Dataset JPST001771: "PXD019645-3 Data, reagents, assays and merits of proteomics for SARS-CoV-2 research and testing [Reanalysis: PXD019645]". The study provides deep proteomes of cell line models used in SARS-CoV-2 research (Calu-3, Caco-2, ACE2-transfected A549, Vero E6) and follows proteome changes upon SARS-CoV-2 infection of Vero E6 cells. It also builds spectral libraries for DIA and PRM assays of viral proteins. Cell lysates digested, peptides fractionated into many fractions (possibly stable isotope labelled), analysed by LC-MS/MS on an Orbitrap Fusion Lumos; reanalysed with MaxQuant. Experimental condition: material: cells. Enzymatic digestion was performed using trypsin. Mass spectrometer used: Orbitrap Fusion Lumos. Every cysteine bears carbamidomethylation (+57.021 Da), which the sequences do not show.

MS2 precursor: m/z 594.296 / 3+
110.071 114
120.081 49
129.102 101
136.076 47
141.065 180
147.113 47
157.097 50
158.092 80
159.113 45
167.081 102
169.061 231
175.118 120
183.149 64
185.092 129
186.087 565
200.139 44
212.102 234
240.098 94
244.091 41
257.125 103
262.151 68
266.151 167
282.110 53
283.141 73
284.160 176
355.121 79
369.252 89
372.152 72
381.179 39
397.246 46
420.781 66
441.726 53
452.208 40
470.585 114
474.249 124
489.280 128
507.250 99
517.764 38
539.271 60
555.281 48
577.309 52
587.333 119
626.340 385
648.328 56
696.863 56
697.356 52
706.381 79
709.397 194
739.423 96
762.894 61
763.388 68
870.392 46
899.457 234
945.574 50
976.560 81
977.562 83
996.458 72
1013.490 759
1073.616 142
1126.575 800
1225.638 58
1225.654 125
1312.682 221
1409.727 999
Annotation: y1 175.118; y2 262.151; y4 489.280; y5 626.340; y6 739.423; y7 899.457; y8 1013.490; y8^2 507.250; y9 1126.575; y10 1225.654; y11 1312.682; y12 1409.727; y13^2 762.894; b2 186.087; b3 257.125; b4 372.152; y8-NH3 996.458; y9-NH3^2 555.281; y11-NH3^2 648.328; y12-NH3^2 696.863; b2-NH3 169.061; b3-NH3 240.098; b4-NH3 355.121; a2 158.092; internal-PS-CO 157.097; internal-PS-H2O 167.081; internal-PS 185.092; internal-PSV-H2O 266.151; internal-PSV 284.160; internal-PSVI 397.246; imm. H 110.071; y13^2+i 763.388
Plausible peptides:
  ANADPSVINCLHNLSR - 99%
PTMs: only the fixed ones; Formula: C73H121N25O25S; Precursor neutral mass: 1779.866 Da; Order not shown by the fragments: A1-N2, N13-L14